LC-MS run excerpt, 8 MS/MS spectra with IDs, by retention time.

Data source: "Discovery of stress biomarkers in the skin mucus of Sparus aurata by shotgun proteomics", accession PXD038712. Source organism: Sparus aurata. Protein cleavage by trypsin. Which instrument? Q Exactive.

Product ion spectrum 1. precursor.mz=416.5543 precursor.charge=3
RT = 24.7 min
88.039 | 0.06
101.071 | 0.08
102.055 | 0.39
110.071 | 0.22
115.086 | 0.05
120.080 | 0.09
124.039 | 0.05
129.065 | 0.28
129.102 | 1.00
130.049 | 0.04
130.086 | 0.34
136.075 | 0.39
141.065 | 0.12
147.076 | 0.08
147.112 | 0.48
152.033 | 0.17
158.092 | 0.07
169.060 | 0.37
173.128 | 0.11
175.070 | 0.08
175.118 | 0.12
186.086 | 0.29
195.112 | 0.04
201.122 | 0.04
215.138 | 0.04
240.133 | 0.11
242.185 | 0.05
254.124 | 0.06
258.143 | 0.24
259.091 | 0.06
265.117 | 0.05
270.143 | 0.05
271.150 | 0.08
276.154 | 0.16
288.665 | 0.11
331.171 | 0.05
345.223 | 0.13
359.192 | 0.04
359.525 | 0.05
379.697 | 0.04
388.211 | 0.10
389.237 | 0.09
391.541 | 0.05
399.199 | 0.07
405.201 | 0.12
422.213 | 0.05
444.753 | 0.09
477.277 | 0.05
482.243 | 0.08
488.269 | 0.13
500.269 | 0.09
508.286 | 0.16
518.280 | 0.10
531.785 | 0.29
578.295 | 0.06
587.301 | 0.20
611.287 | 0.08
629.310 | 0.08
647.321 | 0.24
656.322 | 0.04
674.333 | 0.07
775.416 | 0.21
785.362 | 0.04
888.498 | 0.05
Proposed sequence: GQSSLKEEIEK
Confidence: confident
Also possible: none found
Mass error: +0.5 ppm | Order not fixed by the main ion series: G1-Q2
Peak assignments:
88.039 | 0.06 (?)
101.071 | 0.08 (imm Q)
102.055 | 0.39 (imm E)
110.071 | 0.22 (?)
115.086 | 0.05 (?)
120.080 | 0.09 (?)
124.039 | 0.05 (?)
129.065 | 0.28 (?)
129.102 | 1.00 (y1-H2O+)
130.049 | 0.04 (?)
130.086 | 0.34 (y1-NH3+)
136.075 | 0.39 (?)
141.065 | 0.12 (?)
147.076 | 0.08 (internal SS-CO)
147.112 | 0.48 (y1+)
152.033 | 0.17 (?)
158.092 | 0.07 (a2+)
169.060 | 0.37 (b2-NH3+)
173.128 | 0.11 (internal SL-CO)
175.070 | 0.08 (internal SS)
175.118 | 0.12 (?)
186.086 | 0.29 (b2+)
195.112 | 0.04 (?)
201.122 | 0.04 (internal SL)
215.138 | 0.04 (?)
240.133 | 0.11 (?)
242.185 | 0.05 (internal LK)
254.124 | 0.06 (?)
258.143 | 0.24 (y2-H2O+)
259.091 | 0.06 (internal EE)
265.117 | 0.05 (?)
270.143 | 0.05 (?)
271.150 | 0.08 (?)
276.154 | 0.16 (y2+)
288.665 | 0.11 (?)
331.171 | 0.05 (?)
345.223 | 0.13 (?)
359.192 | 0.04 (?)
359.525 | 0.05 (?)
379.697 | 0.04 (y6-NH3++)
388.211 | 0.10 (y6++)
389.237 | 0.09 (y3+)
391.541 | 0.05 (?)
399.199 | 0.07 (?)
405.201 | 0.12 (?)
422.213 | 0.05 (?)
444.753 | 0.09 (y7++)
477.277 | 0.05 (?)
482.243 | 0.08 (?)
488.269 | 0.13 (y8++)
500.269 | 0.09 (y4-H2O+)
508.286 | 0.16 (?)
518.280 | 0.10 (y4+)
531.785 | 0.29 (y9++)
578.295 | 0.06 (?)
587.301 | 0.20 (y10-NH3++)
611.287 | 0.08 (?)
629.310 | 0.08 (y5-H2O+)
647.321 | 0.24 (y5+)
656.322 | 0.04 (?)
674.333 | 0.07 (?)
775.416 | 0.21 (y6+)
785.362 | 0.04 (?)
888.498 | 0.05 (y7+)

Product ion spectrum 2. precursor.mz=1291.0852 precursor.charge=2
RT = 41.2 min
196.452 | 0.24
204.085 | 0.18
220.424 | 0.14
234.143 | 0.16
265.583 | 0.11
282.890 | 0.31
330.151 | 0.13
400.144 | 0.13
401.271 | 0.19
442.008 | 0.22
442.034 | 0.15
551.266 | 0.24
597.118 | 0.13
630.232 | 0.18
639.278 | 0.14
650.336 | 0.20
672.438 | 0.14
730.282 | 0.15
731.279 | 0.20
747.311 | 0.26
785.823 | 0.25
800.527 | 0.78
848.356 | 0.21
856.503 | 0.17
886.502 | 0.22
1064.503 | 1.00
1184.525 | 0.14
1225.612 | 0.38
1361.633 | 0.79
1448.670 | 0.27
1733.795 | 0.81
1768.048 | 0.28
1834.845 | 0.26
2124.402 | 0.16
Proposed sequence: VTTDSNETPTSSPAEPTSEVSTESK
Confidence: fairly confident
Also possible: none found
Mass error: -0.2 ppm | Organism: Sparus aurata | Order not fixed by the main ion series: V1-E7, P9-S11, P13-E15, P16-E19, S21-E23, S24-K25
Peak assignments:
196.452 | 0.24 (?)
204.085 | 0.18 (?)
220.424 | 0.14 (?)
234.143 | 0.16 (y2+)
265.583 | 0.11 (?)
282.890 | 0.31 (?)
330.151 | 0.13 (?)
400.144 | 0.13 (?)
401.271 | 0.19 (?)
442.008 | 0.22 (?)
442.034 | 0.15 (?)
551.266 | 0.24 (y5+)
597.118 | 0.13 (?)
630.232 | 0.18 (?)
639.278 | 0.14 (?)
650.336 | 0.20 (y6+)
672.438 | 0.14 (?)
730.282 | 0.15 (b7-NH3+)
731.279 | 0.20 (?)
747.311 | 0.26 (b7+)
785.823 | 0.25 (?)
800.527 | 0.78 (?)
848.356 | 0.21 (b8+)
856.503 | 0.17 (?)
886.502 | 0.22 (?)
1064.503 | 1.00 (y10+)
1184.525 | 0.14 (?)
1225.612 | 0.38 (?)
1361.633 | 0.79 (y13+)
1448.670 | 0.27 (y14+)
1733.795 | 0.81 (y17+)
1768.048 | 0.28 (?)
1834.845 | 0.26 (y18+)
2124.402 | 0.16 (?)

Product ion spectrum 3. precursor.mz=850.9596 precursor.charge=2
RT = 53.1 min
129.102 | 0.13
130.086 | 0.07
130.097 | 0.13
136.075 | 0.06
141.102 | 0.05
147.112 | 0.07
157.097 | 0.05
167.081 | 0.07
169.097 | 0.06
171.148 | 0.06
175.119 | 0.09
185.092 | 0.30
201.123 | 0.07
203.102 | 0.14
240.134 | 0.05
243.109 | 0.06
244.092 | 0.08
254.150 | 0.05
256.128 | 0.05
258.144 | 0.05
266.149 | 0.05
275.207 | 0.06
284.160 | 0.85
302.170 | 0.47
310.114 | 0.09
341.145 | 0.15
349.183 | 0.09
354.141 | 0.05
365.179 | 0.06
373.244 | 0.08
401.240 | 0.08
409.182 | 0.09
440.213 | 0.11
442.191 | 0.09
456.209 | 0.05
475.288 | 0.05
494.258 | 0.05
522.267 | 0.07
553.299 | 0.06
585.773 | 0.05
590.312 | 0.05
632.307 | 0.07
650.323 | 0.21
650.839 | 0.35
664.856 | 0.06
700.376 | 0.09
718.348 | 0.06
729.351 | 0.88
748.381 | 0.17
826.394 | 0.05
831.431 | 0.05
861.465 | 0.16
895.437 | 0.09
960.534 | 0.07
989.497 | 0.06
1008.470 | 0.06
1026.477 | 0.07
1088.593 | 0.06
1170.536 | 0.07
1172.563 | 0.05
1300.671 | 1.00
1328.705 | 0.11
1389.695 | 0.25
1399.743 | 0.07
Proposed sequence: TTVVPDQVLGTDAEKK
Confidence: confident
Also possible: none found
Mass error: +3.2 ppm | Organism: Sparus aurata | Order not fixed by the main ion series: P5-D6, G10-T11, A13-E14
Peak assignments:
129.102 | 0.13 (y1-H2O+)
130.086 | 0.07 (y1-NH3+)
130.097 | 0.13 (?)
136.075 | 0.06 (?)
141.102 | 0.05 (?)
147.112 | 0.07 (y1+)
157.097 | 0.05 (?)
167.081 | 0.07 (?)
169.097 | 0.06 (?)
171.148 | 0.06 (?)
175.119 | 0.09 (?)
185.092 | 0.30 (b2-H2O+)
201.123 | 0.07 (internal TV)
203.102 | 0.14 (b2+)
240.134 | 0.05 (internal EK-H2O)
243.109 | 0.06 (?)
244.092 | 0.08 (internal DQ)
254.150 | 0.05 (?)
256.128 | 0.05 (?)
258.144 | 0.05 (internal EK)
266.149 | 0.05 (?)
275.207 | 0.06 (y2+)
284.160 | 0.85 (b3-H2O+)
302.170 | 0.47 (b3+)
310.114 | 0.09 (?)
341.145 | 0.15 (internal PDQ)
349.183 | 0.09 (?)
354.141 | 0.05 (?)
365.179 | 0.06 (?)
373.244 | 0.08 (a4+)
401.240 | 0.08 (b4+)
409.182 | 0.09 (?)
440.213 | 0.11 (internal VPDQ)
442.191 | 0.09 (?)
456.209 | 0.05 (?)
475.288 | 0.05 (y4+)
494.258 | 0.05 (?)
522.267 | 0.07 (?)
553.299 | 0.06 (internal PDQVL)
585.773 | 0.05 (?)
590.312 | 0.05 (y5+)
632.307 | 0.07 (?)
650.323 | 0.21 (?)
650.839 | 0.35 (y12++)
664.856 | 0.06 (?)
700.376 | 0.09 (y13++)
718.348 | 0.06 (?)
729.351 | 0.88 (?)
748.381 | 0.17 (y7+)
826.394 | 0.05 (?)
831.431 | 0.05 (?)
861.465 | 0.16 (y8+)
895.437 | 0.09 (?)
960.534 | 0.07 (y9+)
989.497 | 0.06 (?)
1008.470 | 0.06 (?)
1026.477 | 0.07 (?)
1088.593 | 0.06 (y10+)
1170.536 | 0.07 (?)
1172.563 | 0.05 (?)
1300.671 | 1.00 (y12+)
1328.705 | 0.11 (?)
1389.695 | 0.25 (?)
1399.743 | 0.07 (y13+)
Likely also present: DGHVLQPSSSPSVSPASADPPADSSR, 3+, precursor 850.07. Ions: y1+ 175.119, b3+ 310.114, y3+ 349.183, b4+ 409.182, b5+ 522.267, b6+ 650.323, y7+ 729.351, b10+ 1008.470, y12+ 1170.536

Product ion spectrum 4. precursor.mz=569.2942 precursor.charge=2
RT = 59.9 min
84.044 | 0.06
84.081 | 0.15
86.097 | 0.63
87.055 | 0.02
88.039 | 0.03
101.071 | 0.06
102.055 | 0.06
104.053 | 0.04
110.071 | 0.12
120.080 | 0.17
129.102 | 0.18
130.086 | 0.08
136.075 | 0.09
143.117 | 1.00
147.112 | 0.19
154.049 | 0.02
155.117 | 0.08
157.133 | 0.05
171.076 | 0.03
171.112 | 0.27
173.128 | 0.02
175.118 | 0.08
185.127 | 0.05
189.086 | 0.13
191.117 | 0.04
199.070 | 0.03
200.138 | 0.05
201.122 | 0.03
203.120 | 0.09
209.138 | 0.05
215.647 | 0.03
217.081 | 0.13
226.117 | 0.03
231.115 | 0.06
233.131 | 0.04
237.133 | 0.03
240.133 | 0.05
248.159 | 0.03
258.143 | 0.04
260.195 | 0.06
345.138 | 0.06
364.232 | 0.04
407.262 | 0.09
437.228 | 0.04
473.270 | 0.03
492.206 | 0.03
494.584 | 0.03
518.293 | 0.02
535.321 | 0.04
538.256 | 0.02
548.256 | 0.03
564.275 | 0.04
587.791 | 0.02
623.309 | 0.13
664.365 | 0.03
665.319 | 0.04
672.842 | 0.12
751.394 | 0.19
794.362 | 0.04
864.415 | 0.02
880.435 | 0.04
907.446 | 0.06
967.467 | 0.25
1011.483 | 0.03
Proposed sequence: GISESEQFLK
Confidence: confident
Also possible: none found
Mass error: +2.2 ppm | Organism: Sparus aurata | Order not fixed by the main ion series: G1-I2
Peak assignments:
84.044 | 0.06 (imm E-H2O)
84.081 | 0.15 (imm K-NH3)
86.097 | 0.63 (imm L/I)
87.055 | 0.02 (?)
88.039 | 0.03 (?)
101.071 | 0.06 (imm Q)
102.055 | 0.06 (imm E)
104.053 | 0.04 (?)
110.071 | 0.12 (?)
120.080 | 0.17 (imm F)
129.102 | 0.18 (y1-H2O+)
130.086 | 0.08 (y1-NH3+)
136.075 | 0.09 (?)
143.117 | 1.00 (a2+)
147.112 | 0.19 (y1+)
154.049 | 0.02 (?)
155.117 | 0.08 (?)
157.133 | 0.05 (?)
171.076 | 0.03 (?)
171.112 | 0.27 (b2+)
173.128 | 0.02 (internal IS-CO)
175.118 | 0.08 (?)
185.127 | 0.05 (?)
189.086 | 0.13 (internal SE-CO)
191.117 | 0.04 (?)
199.070 | 0.03 (internal SE-H2O)
200.138 | 0.05 (?)
201.122 | 0.03 (internal IS)
203.120 | 0.09 (?)
209.138 | 0.05 (?)
215.647 | 0.03 (?)
217.081 | 0.13 (internal SE)
226.117 | 0.03 (?)
231.115 | 0.06 (?)
233.131 | 0.04 (?)
237.133 | 0.03 (?)
240.133 | 0.05 (b3-H2O+)
248.159 | 0.03 (?)
258.143 | 0.04 (b3+)
260.195 | 0.06 (y2+)
345.138 | 0.06 (internal SEQ)
364.232 | 0.04 (?)
407.262 | 0.09 (y3+)
437.228 | 0.04 (?)
473.270 | 0.03 (?)
492.206 | 0.03 (internal SEQF)
494.584 | 0.03 (?)
518.293 | 0.02 (y4-NH3+)
535.321 | 0.04 (y4+)
538.256 | 0.02 (?)
548.256 | 0.03 (?)
564.275 | 0.04 (?)
587.791 | 0.02 (?)
623.309 | 0.13 (?)
664.365 | 0.03 (y5+)
665.319 | 0.04 (?)
672.842 | 0.12 (?)
751.394 | 0.19 (y6+)
794.362 | 0.04 (?)
864.415 | 0.02 (?)
880.435 | 0.04 (y7+)
907.446 | 0.06 (?)
967.467 | 0.25 (y8+)
1011.483 | 0.03 (?)

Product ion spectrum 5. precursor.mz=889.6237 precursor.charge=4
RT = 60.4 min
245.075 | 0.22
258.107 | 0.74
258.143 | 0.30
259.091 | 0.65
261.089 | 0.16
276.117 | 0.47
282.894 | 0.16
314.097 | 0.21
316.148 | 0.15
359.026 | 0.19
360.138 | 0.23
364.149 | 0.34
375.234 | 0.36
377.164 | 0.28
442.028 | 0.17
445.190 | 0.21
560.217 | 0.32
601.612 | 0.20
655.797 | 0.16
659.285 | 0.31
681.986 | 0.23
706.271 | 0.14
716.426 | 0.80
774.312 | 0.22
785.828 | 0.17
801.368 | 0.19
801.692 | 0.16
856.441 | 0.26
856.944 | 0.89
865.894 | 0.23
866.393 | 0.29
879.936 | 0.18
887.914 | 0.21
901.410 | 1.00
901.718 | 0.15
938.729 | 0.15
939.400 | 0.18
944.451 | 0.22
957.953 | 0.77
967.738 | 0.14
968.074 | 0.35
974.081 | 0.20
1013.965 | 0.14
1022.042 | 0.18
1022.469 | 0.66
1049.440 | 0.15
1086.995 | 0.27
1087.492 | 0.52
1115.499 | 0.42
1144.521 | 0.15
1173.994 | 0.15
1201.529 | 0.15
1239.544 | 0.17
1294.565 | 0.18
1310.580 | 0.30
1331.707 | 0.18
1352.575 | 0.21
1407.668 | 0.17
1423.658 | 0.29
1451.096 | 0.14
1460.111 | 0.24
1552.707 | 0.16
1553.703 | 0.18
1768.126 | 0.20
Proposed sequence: AYEKPPERKEEEDEALEEGGDGEDESMETQE
Confidence: fairly confident
Also possible: none found
Mass error: +0.5 ppm | Order not fixed by the main ion series: A1-E3, K4-D13, G20-D21, G22-E23, E25-S26, M27-E28, Q30-E31
Peak assignments:
245.075 | 0.22 (internal ED)
258.107 | 0.74 (y2-H2O+)
258.143 | 0.30 (internal EK)
259.091 | 0.65 (y2-NH3+)
261.089 | 0.16 (internal ME)
276.117 | 0.47 (y2+)
282.894 | 0.16 (?)
314.097 | 0.21 (?)
316.148 | 0.15 (?)
359.026 | 0.19 (?)
360.138 | 0.23 (y3-NH3+)
364.149 | 0.34 (b3+)
375.234 | 0.36 (?)
377.164 | 0.28 (y3+)
442.028 | 0.17 (?)
445.190 | 0.21 (?)
560.217 | 0.32 (?)
601.612 | 0.20 (?)
655.797 | 0.16 (?)
659.285 | 0.31 (?)
681.986 | 0.23 (b17+++)
706.271 | 0.14 (y6-H2O+)
716.426 | 0.80 (?)
774.312 | 0.22 (?)
785.828 | 0.17 (?)
801.368 | 0.19 (b13++)
801.692 | 0.16 (?)
856.441 | 0.26 (?)
856.944 | 0.89 (?)
865.894 | 0.23 (b14++)
866.393 | 0.29 (b14++ 13C)
879.936 | 0.18 (?)
887.914 | 0.21 (?)
901.410 | 1.00 (b15++)
901.718 | 0.15 (b24+++)
938.729 | 0.15 (?)
939.400 | 0.18 (?)
944.451 | 0.22 (?)
957.953 | 0.77 (b16++)
967.738 | 0.14 (?)
968.074 | 0.35 (?)
974.081 | 0.20 (?)
1013.965 | 0.14 (b17-NH3++)
1022.042 | 0.18 (?)
1022.469 | 0.66 (b17++)
1049.440 | 0.15 (?)
1086.995 | 0.27 (b18++)
1087.492 | 0.52 (b18++ 13C)
1115.499 | 0.42 (b19++)
1144.521 | 0.15 (?)
1173.994 | 0.15 (?)
1201.529 | 0.15 (b21++)
1239.544 | 0.17 (?)
1294.565 | 0.18 (b23++)
1310.580 | 0.30 (?)
1331.707 | 0.18 (?)
1352.575 | 0.21 (?)
1407.668 | 0.17 (?)
1423.658 | 0.29 (?)
1451.096 | 0.14 (b26-H2O++)
1460.111 | 0.24 (b26++)
1552.707 | 0.16 (?)
1553.703 | 0.18 (?)
1768.126 | 0.20 (?)

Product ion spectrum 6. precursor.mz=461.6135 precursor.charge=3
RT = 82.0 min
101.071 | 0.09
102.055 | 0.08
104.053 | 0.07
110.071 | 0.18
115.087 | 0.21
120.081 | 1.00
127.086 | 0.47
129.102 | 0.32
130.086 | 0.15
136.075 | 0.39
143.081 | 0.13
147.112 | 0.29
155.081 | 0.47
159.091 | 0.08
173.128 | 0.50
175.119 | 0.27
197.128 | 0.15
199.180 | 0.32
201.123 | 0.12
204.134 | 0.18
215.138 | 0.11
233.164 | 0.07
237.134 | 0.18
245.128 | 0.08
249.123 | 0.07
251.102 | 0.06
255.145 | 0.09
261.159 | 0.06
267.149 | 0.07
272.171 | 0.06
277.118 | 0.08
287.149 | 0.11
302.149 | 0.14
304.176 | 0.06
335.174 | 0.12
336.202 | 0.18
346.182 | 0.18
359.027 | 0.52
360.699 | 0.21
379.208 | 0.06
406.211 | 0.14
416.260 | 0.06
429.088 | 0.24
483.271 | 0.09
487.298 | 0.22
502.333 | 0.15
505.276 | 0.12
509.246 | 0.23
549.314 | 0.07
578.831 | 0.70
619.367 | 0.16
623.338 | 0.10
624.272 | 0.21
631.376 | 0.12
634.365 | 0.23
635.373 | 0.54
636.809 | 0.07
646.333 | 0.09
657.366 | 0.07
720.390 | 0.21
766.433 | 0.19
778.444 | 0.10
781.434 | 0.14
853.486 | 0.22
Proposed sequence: ILFRPVSGQLPR
Confidence: confident
Also possible: none found
Mass error: -0.5 ppm | Organism: Sparus aurata | Order not fixed by the main ion series: F3-R4, P5-V6, S7-L10
Peak assignments:
101.071 | 0.09 (imm Q)
102.055 | 0.08 (?)
104.053 | 0.07 (?)
110.071 | 0.18 (?)
115.087 | 0.21 (?)
120.081 | 1.00 (imm F)
127.086 | 0.47 (?)
129.102 | 0.32 (?)
130.086 | 0.15 (?)
136.075 | 0.39 (?)
143.081 | 0.13 (?)
147.112 | 0.29 (?)
155.081 | 0.47 (?)
159.091 | 0.08 (?)
173.128 | 0.50 (?)
175.119 | 0.27 (y1+)
197.128 | 0.15 (?)
199.180 | 0.32 (a2+)
201.123 | 0.12 (?)
204.134 | 0.18 (?)
215.138 | 0.11 (?)
233.164 | 0.07 (?)
237.134 | 0.18 (?)
245.128 | 0.08 (?)
249.123 | 0.07 (?)
251.102 | 0.06 (?)
255.145 | 0.09 (y2-NH3+)
261.159 | 0.06 (?)
267.149 | 0.07 (?)
272.171 | 0.06 (y2+)
277.118 | 0.08 (?)
287.149 | 0.11 (?)
302.149 | 0.14 (?)
304.176 | 0.06 (?)
335.174 | 0.12 (?)
336.202 | 0.18 (?)
346.182 | 0.18 (?)
359.027 | 0.52 (?)
360.699 | 0.21 (?)
379.208 | 0.06 (?)
406.211 | 0.14 (?)
416.260 | 0.06 (?)
429.088 | 0.24 (?)
483.271 | 0.09 (?)
487.298 | 0.22 (?)
502.333 | 0.15 (?)
505.276 | 0.12 (?)
509.246 | 0.23 (?)
549.314 | 0.07 (?)
578.831 | 0.70 (y10++)
619.367 | 0.16 (?)
623.338 | 0.10 (?)
624.272 | 0.21 (?)
631.376 | 0.12 (?)
634.365 | 0.23 (?)
635.373 | 0.54 (y11++)
636.809 | 0.07 (?)
646.333 | 0.09 (?)
657.366 | 0.07 (y6+)
720.390 | 0.21 (?)
766.433 | 0.19 (?)
778.444 | 0.10 (?)
781.434 | 0.14 (?)
853.486 | 0.22 (y8+)
Likely also present: GPFLVAMGK, 2+, precursor 460.26. Ions: y1+ 147.112, b2+ 155.081, y2+ 204.134, b3+ 302.149, y3+ 335.174, y4+ 406.211, y5+ 505.276

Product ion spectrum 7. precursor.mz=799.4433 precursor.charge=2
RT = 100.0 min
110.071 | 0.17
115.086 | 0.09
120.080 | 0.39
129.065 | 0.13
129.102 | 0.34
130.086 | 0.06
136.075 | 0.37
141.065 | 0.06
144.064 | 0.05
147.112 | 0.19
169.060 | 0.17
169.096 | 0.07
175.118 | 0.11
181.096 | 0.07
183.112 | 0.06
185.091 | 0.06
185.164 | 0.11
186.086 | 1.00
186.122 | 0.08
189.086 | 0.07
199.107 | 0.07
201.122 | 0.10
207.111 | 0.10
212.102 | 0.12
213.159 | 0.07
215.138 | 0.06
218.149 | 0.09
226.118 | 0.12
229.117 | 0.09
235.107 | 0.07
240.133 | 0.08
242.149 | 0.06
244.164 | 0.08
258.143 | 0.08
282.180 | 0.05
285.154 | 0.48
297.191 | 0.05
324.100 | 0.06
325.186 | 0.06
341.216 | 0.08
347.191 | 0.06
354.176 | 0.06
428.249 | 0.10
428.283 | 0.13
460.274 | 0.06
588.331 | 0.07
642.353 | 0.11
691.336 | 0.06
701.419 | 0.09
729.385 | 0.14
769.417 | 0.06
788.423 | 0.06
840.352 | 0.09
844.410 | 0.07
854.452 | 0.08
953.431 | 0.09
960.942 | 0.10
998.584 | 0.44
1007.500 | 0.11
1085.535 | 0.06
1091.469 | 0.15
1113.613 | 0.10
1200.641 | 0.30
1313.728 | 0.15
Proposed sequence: GQVLSDPTVLQIAEK
Confidence: confident
Also possible: none found
Mass error: -0.1 ppm | Organism: Sparus aurata | Order not fixed by the main ion series: G1-Q2, P7-V9, A13-E14
Peak assignments:
110.071 | 0.17 (?)
115.086 | 0.09 (?)
120.080 | 0.39 (?)
129.065 | 0.13 (?)
129.102 | 0.34 (y1-H2O+)
130.086 | 0.06 (y1-NH3+)
136.075 | 0.37 (?)
141.065 | 0.06 (?)
144.064 | 0.05 (?)
147.112 | 0.19 (y1+)
169.060 | 0.17 (b2-NH3+)
169.096 | 0.07 (?)
175.118 | 0.11 (?)
181.096 | 0.07 (?)
183.112 | 0.06 (?)
185.091 | 0.06 (?)
185.164 | 0.11 (?)
186.086 | 1.00 (b2+)
186.122 | 0.08 (?)
189.086 | 0.07 (?)
199.107 | 0.07 (?)
201.122 | 0.10 (?)
207.111 | 0.10 (?)
212.102 | 0.12 (?)
213.159 | 0.07 (?)
215.138 | 0.06 (?)
218.149 | 0.09 (?)
226.118 | 0.12 (?)
229.117 | 0.09 (?)
235.107 | 0.07 (?)
240.133 | 0.08 (?)
242.149 | 0.06 (?)
244.164 | 0.08 (?)
258.143 | 0.08 (y2-H2O+)
282.180 | 0.05 (?)
285.154 | 0.48 (b3+)
297.191 | 0.05 (?)
324.100 | 0.06 (?)
325.186 | 0.06 (?)
341.216 | 0.08 (internal QVL)
347.191 | 0.06 (y3+)
354.176 | 0.06 (?)
428.249 | 0.10 (internal QVLS)
428.283 | 0.13 (?)
460.274 | 0.06 (y4+)
588.331 | 0.07 (y5+)
642.353 | 0.11 (?)
691.336 | 0.06 (?)
701.419 | 0.09 (y6+)
729.385 | 0.14 (?)
769.417 | 0.06 (?)
788.423 | 0.06 (?)
840.352 | 0.09 (?)
844.410 | 0.07 (?)
854.452 | 0.08 (?)
953.431 | 0.09 (?)
960.942 | 0.10 (?)
998.584 | 0.44 (y9+)
1007.500 | 0.11 (?)
1085.535 | 0.06 (?)
1091.469 | 0.15 (?)
1113.613 | 0.10 (y10+)
1200.641 | 0.30 (y11+)
1313.728 | 0.15 (y12+)

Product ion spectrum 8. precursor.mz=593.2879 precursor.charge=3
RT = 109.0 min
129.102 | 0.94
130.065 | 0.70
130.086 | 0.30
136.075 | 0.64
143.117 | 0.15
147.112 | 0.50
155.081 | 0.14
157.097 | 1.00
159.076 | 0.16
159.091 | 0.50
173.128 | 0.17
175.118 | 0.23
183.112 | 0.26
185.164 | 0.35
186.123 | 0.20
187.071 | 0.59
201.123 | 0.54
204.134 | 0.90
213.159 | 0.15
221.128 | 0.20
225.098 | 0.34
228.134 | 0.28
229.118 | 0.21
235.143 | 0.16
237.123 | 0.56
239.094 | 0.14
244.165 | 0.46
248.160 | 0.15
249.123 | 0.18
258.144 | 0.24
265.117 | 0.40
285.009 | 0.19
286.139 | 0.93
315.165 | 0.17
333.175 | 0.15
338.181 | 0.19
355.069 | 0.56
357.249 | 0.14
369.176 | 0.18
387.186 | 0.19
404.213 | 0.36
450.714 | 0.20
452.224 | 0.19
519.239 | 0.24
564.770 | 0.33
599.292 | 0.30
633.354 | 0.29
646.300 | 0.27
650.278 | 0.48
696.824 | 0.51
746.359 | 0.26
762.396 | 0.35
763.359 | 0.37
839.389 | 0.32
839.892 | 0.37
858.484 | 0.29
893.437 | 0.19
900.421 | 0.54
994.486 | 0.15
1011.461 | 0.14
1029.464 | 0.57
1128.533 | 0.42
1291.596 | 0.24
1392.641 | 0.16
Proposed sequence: VGEVTYVEHLMDAEGK as its M+1 isotope
Confidence: fairly confident
Also possible: none found
Order not fixed by the main ion series: none
Peak assignments:
129.102 | 0.94 (a2+)
130.065 | 0.70 (?)
130.086 | 0.30 (y1-NH3+)
136.075 | 0.64 (imm Y)
143.117 | 0.15 (?)
147.112 | 0.50 (y1+)
155.081 | 0.14 (?)
157.097 | 1.00 (b2+)
159.076 | 0.16 (internal GE-CO)
159.091 | 0.50 (?)
173.128 | 0.17 (internal VT-CO)
175.118 | 0.23 (?)
183.112 | 0.26 (internal VT-H2O)
185.164 | 0.35 (?)
186.123 | 0.20 (y2-H2O+)
187.071 | 0.59 (internal GE)
201.123 | 0.54 (internal VT)
204.134 | 0.90 (y2+)
213.159 | 0.15 (?)
221.128 | 0.20 (?)
225.098 | 0.34 (?)
228.134 | 0.28 (?)
229.118 | 0.21 (internal EV)
235.143 | 0.16 (?)
237.123 | 0.56 (internal TY-CO)
239.094 | 0.14 (?)
244.165 | 0.46 (?)
248.160 | 0.15 (?)
249.123 | 0.18 (?)
258.144 | 0.24 (a3+)
265.117 | 0.40 (internal TY)
285.009 | 0.19 (?)
286.139 | 0.93 (b3+)
315.165 | 0.17 (y3-H2O+)
333.175 | 0.15 (y3+)
338.181 | 0.19 (?)
355.069 | 0.56 (?)
357.249 | 0.14 (?)
369.176 | 0.18 (?)
387.186 | 0.19 (y4-NH3+)
404.213 | 0.36 (y4+)
450.714 | 0.20 (y8++)
452.224 | 0.19 (?)
519.239 | 0.24 (y5+)
564.770 | 0.33 (y10++)
599.292 | 0.30 (?)
633.354 | 0.29 (?)
646.300 | 0.27 (y11++)
650.278 | 0.48 (y6+)
696.824 | 0.51 (y12++)
746.359 | 0.26 (y13++)
762.396 | 0.35 (?)
763.359 | 0.37 (y7+)
839.389 | 0.32 (y15++)
839.892 | 0.37 (y15++ 13C)
858.484 | 0.29 (?)
893.437 | 0.19 (?)
900.421 | 0.54 (y8+)
994.486 | 0.15 (?)
1011.461 | 0.14 (y9-H2O+)
1029.464 | 0.57 (y9+)
1128.533 | 0.42 (y10+)
1291.596 | 0.24 (y11+)
1392.641 | 0.16 (y12+)